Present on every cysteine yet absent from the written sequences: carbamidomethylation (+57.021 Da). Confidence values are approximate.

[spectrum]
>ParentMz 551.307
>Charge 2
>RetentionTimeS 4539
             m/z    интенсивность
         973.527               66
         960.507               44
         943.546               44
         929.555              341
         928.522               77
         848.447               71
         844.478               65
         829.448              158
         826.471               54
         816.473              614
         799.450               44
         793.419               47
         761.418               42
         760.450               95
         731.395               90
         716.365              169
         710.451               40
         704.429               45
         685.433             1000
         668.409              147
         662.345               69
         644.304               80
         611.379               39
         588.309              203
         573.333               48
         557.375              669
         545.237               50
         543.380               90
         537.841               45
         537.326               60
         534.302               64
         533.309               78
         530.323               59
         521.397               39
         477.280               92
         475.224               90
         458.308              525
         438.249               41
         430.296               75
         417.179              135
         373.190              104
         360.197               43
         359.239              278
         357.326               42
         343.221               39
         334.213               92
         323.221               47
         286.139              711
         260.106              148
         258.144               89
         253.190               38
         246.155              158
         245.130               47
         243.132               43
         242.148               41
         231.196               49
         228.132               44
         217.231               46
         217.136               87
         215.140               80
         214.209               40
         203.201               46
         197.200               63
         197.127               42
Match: (carb)-ELMQVVLAR
Match confidence: 99%
Modifications: carbamylation on the N-terminus
Elemental formula: C47H84N14O14S
Matched intensity: 65%
Bond coverage: 7 of 8
Protein: AP-1 complex subunit sigma-1A (AP1S1, P61966)
Protein positions: 34-42
Residues whose order the peaks leave open: A8-R9
Annotated peaks: 246.155 y2 | 359.239 y3 | 458.308 y4 | 557.375 y5 | 685.433 y6 | 343.221 y6 2+ | 816.473 y7 | 929.555 y8 | 286.139 b2 | 417.179 b3 | 545.237 b4 | 644.304 b5 | 668.409 y6-NH3 | 799.450 y7-NH3 | 258.144 a2 | 217.136 LM-CO internal | 228.132 QV internal | 245.130 LM internal | 260.106 MQ internal | 373.190 LMQ internal

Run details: Sample origin: Homo sapiens. Enzyme: trypsin. The experiment used HCD for fragmentation.